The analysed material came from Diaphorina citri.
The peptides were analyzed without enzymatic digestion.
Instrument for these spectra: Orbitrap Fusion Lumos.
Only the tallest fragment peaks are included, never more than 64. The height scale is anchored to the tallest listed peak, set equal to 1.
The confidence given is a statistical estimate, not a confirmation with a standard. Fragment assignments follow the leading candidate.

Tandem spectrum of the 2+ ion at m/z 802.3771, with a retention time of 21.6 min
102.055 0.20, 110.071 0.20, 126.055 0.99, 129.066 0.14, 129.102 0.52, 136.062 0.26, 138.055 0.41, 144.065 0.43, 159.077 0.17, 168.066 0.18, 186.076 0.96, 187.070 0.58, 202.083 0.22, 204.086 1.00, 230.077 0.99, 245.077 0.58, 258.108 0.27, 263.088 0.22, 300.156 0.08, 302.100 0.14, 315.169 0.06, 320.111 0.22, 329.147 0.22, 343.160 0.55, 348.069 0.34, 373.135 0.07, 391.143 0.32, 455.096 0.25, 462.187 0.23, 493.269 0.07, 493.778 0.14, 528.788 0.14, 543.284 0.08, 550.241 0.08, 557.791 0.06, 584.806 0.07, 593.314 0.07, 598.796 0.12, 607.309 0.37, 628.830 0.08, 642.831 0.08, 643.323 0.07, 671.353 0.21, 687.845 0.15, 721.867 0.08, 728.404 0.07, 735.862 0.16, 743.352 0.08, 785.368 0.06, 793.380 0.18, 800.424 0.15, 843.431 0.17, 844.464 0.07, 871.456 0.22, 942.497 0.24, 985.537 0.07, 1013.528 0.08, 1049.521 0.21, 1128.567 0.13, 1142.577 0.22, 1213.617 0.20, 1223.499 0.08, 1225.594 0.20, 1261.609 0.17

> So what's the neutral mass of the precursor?
1602.740 Da, obtained as 2 × (m/z − 1.00728).

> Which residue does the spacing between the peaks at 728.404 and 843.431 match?
gap=115.027; residue=aspartate (D); residue mass=115.027

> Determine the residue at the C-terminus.
Aspartate, written D.

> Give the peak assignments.
230.077 b2, 245.077 y2-H2O, 343.160 b3, 607.309 b11²⁺, 391.143 y4, 258.108 internal-AGE, 462.187 y5, 329.147 internal-EAAG, 1142.577 b10, 202.083 a2, 320.111 y3, 263.088 y2, 671.353 b13²⁺, 1213.617 b11, 102.055 immonium E, 793.380 p-H2O²⁺, 843.431 b7, 1261.609 y12, 735.862 b14²⁺, 687.845 y13²⁺, 302.100 y3-H2O, 598.796 b11-NH3²⁺, 642.831 b12²⁺, 300.156 internal-GLE, 1013.528 b9, 728.404 b6, 985.537 a9, 373.135 y4-H2O, 315.169 a3

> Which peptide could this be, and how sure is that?
* NDIKKEDGLEAAGED [0.99]

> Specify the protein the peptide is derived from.
Nucleolin-like (LOC108252678, A0A3Q0J2D4), residues 198 to 212.

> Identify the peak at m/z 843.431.
The ion b7 gives the peak at m/z 843.431; it corresponds to the first 7 residues (NDIKKED), charge 1+.